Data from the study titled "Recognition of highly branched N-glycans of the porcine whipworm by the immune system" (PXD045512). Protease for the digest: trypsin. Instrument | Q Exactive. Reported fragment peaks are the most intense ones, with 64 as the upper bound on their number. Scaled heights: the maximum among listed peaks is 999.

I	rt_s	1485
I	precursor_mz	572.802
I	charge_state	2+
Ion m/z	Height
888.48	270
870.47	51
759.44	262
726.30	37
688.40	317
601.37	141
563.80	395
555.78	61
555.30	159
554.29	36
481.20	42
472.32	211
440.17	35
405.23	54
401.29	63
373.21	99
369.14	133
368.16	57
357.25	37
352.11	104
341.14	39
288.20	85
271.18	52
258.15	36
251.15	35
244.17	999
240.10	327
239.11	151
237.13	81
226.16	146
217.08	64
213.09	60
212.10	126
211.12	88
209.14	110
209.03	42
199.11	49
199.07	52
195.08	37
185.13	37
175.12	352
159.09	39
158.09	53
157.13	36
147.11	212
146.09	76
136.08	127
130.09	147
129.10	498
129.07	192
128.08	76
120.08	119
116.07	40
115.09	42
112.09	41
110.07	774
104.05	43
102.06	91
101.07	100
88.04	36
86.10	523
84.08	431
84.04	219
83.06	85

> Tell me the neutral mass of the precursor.
The calculation (m/z − 1.00728) × 2 returns 1143.589 Da.

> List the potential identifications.
- QQEASEALLR, probability 0.99

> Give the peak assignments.
immonium E-H2O 84.04
immonium L/I 86.10
a1 101.07
immonium E 102.06
immonium R-NH3 112.09
y1-NH3 158.09
y1 175.12
b2-H2O 239.11
b2-NH3 240.10
y2-NH3 271.18
y2 288.20
b3-H2O 368.16
b3-NH3 369.14
y3 401.29
b4-NH3 440.17
y4 472.32
parent-H2O++ 563.80
y5 601.37
y6 688.40
y7 759.44
y8-H2O 870.47
y8 888.48

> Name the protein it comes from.
Moesin/ezrin/radixin homolog 1 (M514_03981, A0A085NSY6), residues 692 to 701; number of other genes with the same peptide: 1.

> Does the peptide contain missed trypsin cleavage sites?
The peptide contains none.